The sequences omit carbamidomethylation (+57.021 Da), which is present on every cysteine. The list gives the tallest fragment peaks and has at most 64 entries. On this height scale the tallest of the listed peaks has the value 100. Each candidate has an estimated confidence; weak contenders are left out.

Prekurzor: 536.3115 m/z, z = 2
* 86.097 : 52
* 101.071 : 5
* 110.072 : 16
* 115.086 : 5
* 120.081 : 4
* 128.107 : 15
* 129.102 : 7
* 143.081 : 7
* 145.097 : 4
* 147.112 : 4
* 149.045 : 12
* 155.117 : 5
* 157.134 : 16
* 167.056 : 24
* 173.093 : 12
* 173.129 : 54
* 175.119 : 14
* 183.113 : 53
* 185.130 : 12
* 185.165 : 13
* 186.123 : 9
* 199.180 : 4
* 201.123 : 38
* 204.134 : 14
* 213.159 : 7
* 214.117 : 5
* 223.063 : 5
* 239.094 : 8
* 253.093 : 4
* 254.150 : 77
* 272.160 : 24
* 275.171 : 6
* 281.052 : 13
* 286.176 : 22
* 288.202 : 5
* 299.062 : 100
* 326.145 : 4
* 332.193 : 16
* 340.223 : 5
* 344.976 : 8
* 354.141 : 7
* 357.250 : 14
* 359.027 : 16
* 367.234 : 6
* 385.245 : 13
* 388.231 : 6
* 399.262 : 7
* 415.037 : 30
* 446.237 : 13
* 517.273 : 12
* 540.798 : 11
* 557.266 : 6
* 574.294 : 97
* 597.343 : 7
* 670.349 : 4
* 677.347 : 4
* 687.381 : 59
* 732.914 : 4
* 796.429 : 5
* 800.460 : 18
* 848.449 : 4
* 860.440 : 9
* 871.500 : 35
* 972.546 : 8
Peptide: VTALLGANGAGK 99%
Monoisotopic mass: 1070.6084 Da
Intensity explained: 65%
Bond coverage: 11 of 11
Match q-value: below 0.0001
Species: Frankia alni
Measured neutral mass: 1070.608 Da
Ion assignments: 86.10 = imm(L/I), 129.10 = y1-H2O+, 145.10 = int. TA-CO, 147.11 = y1+, 157.13 = int. AL-CO, 173.09 = int. TA, 173.13 = a2+, 183.11 = b2-H2O+, 185.13 = int. AL, 186.12 = y2-H2O+, 201.12 = b2+, 204.13 = y2+, 254.15 = b3-H2O+, 272.16 = b3+, 275.17 = y3+, 286.18 = int. TAL, 332.19 = y4+, 357.25 = a4+, 367.23 = b4-H2O+, 385.25 = b4+, 399.26 = int. TALL, 446.24 = y5+, 517.27 = y6+, 557.27 = y7-NH3+, 574.29 = y7+, 670.35 = y8-NH3+, 687.38 = y8+, 800.46 = y9+, 871.50 = y10+, 972.55 = y11+

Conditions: The sample was obtained from Frankia alni ACN14a. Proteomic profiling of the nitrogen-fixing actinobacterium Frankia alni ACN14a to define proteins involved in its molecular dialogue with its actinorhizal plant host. Sample conditions: strain: ACN14a. Proteolytic enzyme: trypsin. Data acquired on Q Exactive.